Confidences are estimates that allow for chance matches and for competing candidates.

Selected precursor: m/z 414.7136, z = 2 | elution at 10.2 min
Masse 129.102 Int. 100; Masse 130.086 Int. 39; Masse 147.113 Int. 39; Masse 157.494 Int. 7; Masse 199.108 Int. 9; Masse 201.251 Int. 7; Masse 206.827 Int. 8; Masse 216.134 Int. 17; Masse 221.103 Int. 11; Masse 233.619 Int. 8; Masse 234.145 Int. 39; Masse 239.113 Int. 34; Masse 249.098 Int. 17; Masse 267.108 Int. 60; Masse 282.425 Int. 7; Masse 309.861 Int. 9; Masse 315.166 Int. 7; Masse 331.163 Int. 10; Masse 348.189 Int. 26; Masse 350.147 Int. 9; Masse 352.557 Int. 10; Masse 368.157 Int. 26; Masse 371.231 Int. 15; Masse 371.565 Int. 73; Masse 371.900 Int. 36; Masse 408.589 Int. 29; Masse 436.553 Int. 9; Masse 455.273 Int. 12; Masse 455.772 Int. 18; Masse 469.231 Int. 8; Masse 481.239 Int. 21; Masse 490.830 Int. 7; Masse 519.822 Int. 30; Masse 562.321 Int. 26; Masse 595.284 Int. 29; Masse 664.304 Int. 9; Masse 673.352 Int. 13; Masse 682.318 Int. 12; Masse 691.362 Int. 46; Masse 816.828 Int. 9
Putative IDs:
1) HETLNSK: 99%
Chemical formula: C34H57N11O13
Theoretical neutral mass: 827.4137 Da
Error: -1.3 ppm
Intensity explained: 64%
Cleavages seen: 6 of 6
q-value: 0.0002
Species: Trichoplusia ni
Measured neutral mass: 827.413 Da
Residues whose order the peaks leave open: none
Interpreted peaks: 129.102 [y(1)-H2O], 267.108 [b(2)], 691.362 [y(6)], 234.145 [y(2)], 147.113 [y(1)], 130.086 [y(1)-NH3], 239.113 [a(2)], 595.284 [b(5)], 562.321 [y(5)], 368.157 [b(3)], 348.189 [y(3)], 481.239 [b(4)], 249.098 [b(2)-H2O], 216.134 [y(2)-H2O], 673.352 [y(6)-H2O], 682.318 [b(6)], 331.163 [y(3)-NH3], 664.304 [b(6)-H2O], 350.147 [b(3)-H2O], 315.166 [internal LNS]

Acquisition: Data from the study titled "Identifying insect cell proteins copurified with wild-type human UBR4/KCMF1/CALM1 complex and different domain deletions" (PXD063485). This one is from Trichoplusia ni. Sample details: strain: High Five cells; material: purified recombinant human UBR4/KCMF1/CALM1 complex with copurified insect proteins; extract: HisTrap affinity and size-exclusion purification. Proteolysis was carried out with trypsin. Tandem mass spectra were obtained on Orbitrap Exploris 480 by means of HCD fragmentation.